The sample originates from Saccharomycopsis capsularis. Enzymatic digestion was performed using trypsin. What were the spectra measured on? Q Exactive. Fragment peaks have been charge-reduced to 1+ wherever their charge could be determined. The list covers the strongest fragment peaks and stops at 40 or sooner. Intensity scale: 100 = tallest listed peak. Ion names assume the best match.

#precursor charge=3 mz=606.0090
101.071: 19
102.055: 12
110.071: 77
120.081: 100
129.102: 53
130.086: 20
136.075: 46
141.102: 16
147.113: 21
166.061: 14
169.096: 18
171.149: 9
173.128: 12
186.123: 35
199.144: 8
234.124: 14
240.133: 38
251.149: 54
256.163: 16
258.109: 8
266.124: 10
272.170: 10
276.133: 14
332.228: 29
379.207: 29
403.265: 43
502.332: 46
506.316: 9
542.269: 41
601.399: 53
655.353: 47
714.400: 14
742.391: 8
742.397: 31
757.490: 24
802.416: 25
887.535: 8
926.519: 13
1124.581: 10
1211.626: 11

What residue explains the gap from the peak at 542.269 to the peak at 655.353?
A residue mass of 113.084, that of leucine or isoleucine (L/I), matches the observed gap of 113.084.

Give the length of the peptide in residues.
The peptide is 15 residues long.

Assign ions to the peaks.
147.113: y1 | 332.228: y2 | 403.265: y3 | 502.332: y4 | 601.399: y5 | 757.490: y7 | 251.149: b2 | 379.207: b3 | 542.269: b4 | 655.353: b5 | 802.416: b6 | 129.102: y1-H2O | 130.086: y1-NH3 | 171.149: int(VV-CO) | 199.144: int(VV) | 256.163: int(GVV) | 258.109: int(QE) | 266.124: int(HQ) | 276.133: int(FQ) | 101.071: immonium Q | 102.055: immonium E | 110.071: immonium H | 120.081: immonium F | 136.075: immonium Y

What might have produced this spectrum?
IHQYLFQEGVVVAK[Carbamidomethyl]K, 0.90

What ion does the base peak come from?
The m/z 120.081 peak is immonium F, meaning the immonium ion of phenylalanine.

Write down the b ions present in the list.
b2, b3, b4, b5 and b6.